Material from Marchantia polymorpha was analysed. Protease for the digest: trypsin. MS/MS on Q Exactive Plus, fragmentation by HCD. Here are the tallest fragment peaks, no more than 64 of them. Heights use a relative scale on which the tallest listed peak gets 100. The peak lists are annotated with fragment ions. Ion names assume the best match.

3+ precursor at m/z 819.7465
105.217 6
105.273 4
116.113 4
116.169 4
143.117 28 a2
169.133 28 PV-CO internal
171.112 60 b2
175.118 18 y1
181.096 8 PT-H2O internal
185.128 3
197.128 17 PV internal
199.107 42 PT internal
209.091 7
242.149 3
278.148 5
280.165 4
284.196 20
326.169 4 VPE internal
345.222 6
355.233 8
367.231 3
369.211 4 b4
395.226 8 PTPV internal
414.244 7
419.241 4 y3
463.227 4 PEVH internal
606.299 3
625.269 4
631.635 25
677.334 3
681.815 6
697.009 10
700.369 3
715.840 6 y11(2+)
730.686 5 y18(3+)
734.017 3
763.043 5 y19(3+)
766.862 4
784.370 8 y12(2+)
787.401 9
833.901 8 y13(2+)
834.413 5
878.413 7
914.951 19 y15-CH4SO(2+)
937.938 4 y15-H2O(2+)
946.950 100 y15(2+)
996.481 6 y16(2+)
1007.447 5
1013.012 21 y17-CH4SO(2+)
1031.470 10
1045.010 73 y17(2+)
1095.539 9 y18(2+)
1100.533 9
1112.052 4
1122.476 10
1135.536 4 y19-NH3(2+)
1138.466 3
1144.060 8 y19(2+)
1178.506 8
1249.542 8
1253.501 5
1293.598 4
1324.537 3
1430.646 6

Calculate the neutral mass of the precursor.
Evaluating 3 × (m/z − 1.00728) gives 2456.218 Da.

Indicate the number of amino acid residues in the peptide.
Its length is 21 residues.

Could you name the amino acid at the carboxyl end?
That is arginine (R).

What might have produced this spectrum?
VAPTPVPEVHHEDM(ox)QELIMIR, secure